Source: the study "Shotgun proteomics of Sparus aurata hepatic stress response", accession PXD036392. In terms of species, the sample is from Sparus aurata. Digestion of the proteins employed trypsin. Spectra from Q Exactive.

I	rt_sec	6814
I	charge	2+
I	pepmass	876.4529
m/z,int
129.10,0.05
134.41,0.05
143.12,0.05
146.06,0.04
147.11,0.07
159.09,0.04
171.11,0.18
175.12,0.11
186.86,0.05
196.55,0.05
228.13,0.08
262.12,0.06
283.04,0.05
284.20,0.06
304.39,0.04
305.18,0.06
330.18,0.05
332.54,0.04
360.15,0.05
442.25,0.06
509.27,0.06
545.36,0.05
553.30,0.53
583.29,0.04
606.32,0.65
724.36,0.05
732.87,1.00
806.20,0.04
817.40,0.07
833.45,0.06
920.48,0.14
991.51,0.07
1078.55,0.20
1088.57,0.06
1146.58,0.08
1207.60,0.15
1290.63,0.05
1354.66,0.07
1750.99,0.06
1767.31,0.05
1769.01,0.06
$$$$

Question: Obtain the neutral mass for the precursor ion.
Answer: First m/z − 1.00728, then × 2: 1750.891 Da.

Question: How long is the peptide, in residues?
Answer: Peptide length = 17 residues.

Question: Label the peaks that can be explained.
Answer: 147.11: y1 +K | 305.18: y3 +SA | 509.27: y5 +GF | 606.32: y6 +P | 833.45: y8 +NL | 920.48: y9 +S | 991.51: y10 +A | 1078.55: y11 +S | 1207.60: y12 +E | 1354.66: y13 +F | 171.11: b2 +VA | 284.20: b3 +L | 1146.58: b11 | 129.10: y1-H2O | 143.12: a2 | 360.15: internal SASN

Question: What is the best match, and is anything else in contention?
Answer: VALNFESASNLPGFSAK 99%